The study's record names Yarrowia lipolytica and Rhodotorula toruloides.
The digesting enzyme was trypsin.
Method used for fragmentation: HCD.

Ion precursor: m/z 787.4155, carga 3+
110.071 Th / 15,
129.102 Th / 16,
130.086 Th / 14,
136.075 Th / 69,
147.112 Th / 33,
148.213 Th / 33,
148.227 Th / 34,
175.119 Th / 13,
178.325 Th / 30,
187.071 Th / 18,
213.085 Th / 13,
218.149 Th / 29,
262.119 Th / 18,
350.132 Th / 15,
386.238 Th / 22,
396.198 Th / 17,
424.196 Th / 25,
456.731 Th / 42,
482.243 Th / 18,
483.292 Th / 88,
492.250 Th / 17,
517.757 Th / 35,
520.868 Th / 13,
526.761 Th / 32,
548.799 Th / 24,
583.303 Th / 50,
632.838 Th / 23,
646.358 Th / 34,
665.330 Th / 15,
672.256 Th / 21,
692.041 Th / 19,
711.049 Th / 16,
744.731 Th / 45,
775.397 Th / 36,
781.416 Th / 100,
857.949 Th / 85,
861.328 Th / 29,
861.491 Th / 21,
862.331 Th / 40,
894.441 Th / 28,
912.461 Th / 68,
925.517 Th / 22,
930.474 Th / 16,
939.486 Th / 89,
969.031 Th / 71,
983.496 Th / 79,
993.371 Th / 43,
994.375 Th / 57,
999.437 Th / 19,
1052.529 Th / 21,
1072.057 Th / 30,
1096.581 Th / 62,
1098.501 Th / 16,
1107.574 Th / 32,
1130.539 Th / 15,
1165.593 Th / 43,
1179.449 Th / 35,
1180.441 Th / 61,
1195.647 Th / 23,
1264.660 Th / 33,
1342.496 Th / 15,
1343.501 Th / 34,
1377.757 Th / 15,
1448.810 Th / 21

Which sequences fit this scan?
1. GATGHSQGVVSALVIAHEYPPAAK, probability 0.99

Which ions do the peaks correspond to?
immonium H = 110.071, y1-H2O = 129.102, y1-NH3 = 130.086, immonium Y = 136.075, y1 = 147.112, y2 = 218.149, y4 = 386.238, a5 = 396.198, b5 = 424.196, y8++ = 456.731, b11-H2O++ = 482.243, y5 = 483.292, y9++ = 492.250, b12-H2O++ = 517.757, b12++ = 526.761, y10++ = 548.799, b13++ = 583.303, b14++ = 632.838, y6 = 646.358, y21+++ = 711.049, y22+++ = 744.731, y7 = 775.397, precursor-H2O+++ = 781.416, b18++ = 857.949, y17++ = 861.491, b10 = 894.441, y8 = 912.461, y18++ = 925.517, b19-H2O++ = 930.474, b19++ = 939.486, y19++ = 969.031, y9 = 983.496, b12 = 1052.529, b22++ = 1072.057, y10 = 1096.581, b23++ = 1107.574, b13 = 1165.593, y11 = 1195.647, b14 = 1264.660, b15 = 1377.757, b16 = 1448.810